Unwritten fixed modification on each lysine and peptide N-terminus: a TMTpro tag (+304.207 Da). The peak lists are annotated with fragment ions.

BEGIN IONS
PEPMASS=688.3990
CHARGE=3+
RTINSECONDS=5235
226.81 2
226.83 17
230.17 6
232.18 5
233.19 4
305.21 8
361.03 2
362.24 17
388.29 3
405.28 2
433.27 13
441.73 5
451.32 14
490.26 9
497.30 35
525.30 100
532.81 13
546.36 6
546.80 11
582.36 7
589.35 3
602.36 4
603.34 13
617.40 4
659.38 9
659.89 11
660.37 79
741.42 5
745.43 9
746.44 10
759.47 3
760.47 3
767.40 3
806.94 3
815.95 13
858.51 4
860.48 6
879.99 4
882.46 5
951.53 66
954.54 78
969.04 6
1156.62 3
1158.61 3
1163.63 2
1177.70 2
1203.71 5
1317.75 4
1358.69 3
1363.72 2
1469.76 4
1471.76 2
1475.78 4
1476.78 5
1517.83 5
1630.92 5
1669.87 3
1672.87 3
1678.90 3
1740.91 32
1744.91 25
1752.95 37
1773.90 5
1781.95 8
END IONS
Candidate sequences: no peptide assigned

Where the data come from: Proteolysis: trypsin. Run on Orbitrap Fusion Lumos.